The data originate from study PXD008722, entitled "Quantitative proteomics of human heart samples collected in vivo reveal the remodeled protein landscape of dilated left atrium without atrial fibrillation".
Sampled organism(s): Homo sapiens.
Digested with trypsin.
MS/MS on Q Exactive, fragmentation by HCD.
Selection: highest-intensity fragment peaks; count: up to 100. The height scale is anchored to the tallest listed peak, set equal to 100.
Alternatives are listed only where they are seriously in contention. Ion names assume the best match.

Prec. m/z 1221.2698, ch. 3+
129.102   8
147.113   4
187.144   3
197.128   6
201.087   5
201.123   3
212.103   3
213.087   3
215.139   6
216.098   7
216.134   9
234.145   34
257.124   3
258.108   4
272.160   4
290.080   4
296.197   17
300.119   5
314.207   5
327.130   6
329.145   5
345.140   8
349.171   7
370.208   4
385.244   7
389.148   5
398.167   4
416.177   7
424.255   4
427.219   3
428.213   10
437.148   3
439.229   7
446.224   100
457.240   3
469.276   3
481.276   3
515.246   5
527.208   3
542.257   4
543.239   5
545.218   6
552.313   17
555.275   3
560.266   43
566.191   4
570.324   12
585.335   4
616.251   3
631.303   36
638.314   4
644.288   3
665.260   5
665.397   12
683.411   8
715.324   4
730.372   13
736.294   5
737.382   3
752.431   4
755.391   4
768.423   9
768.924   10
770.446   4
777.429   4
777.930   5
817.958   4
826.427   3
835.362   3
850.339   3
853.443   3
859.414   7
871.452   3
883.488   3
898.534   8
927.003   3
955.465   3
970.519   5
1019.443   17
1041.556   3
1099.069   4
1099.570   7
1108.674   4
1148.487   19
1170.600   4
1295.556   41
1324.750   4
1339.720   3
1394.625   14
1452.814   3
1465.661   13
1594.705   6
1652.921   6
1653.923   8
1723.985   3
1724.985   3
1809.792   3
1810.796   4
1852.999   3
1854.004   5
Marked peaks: 129.10: y1-H2O+ | 147.11: y1+ | 187.14: a2+ | 197.13: b2-H2O+ | 201.09: internal AE | 201.12: internal TV | 212.10: internal NP | 213.09: internal PD | 215.14: b2+ | 216.10: internal SQ | 216.13: y2-H2O+ | 234.15: y2+ | 257.12: internal AGGA | 258.11: internal QE | 272.16: internal TVA | 290.08: internal EC(cam) | 296.20: b3-H2O+ | 300.12: internal PDS | 314.21: b3+ | 327.13: internal NPD | 329.15: internal QEA | 345.14: internal TDQ | 349.17: y3+ | 385.24: b4+ | 389.15: internal C(cam)EV | 398.17: internal ANPD | 416.18: internal AESQ | 424.26: b5-H2O+ | 427.22: internal PLTD | 428.21: y4-H2O+ | 437.15: internal FEC(cam) | 446.22: y4+ | 481.28: b6-H2O+ | 542.26: y5-H2O+ | 543.24: y5-NH3+ | 552.31: b7-H2O+ | 555.28: internal PLTDQ | 560.27: y5+ | 566.19: internal FEC(cam)E | 570.32: b7+ | 631.30: y6+ | 665.40: b8-H2O+ | 683.41: b8+ | 730.37: y7+ | 752.43: b9-H2O+ | 768.42: b16-H2O++ | 768.92: b16-H2O++ M+1 | 770.45: b9+ | 777.43: b16++ | 777.93: b16++ M+1 | 817.96: b17-H2O++ | 859.41: y8+ | 898.53: b10+ | 927.00: b19++ | 970.52: b20++ | 1019.44: y9+ | 1099.07: b22++ | 1099.57: b22++ M+1 | 1108.67: b12+ | 1148.49: y10+ | 1295.56: y11+ | 1324.75: b14+ | 1394.63: y12+ | 1452.81: b15+ | 1465.66: y13+ | 1594.71: y14+ | 1652.92: b17+ | 1653.92: b17+ M+1 | 1809.79: y16+ | 1810.80: y16+ M+1 | 1853.00: b19+ | 1854.00: b19+ M+1
Rank 1: LTVAGGAISKPLTDQTVAESQEAVFEC(cam)EVANPDSK (99%)
Monoisotopic mass: 3660.7829 Da | Precursor error: +1.3 ppm | Bond coverage: 28 of 34 | Species: Homo sapiens | Measured neutral mass: 3660.788 Da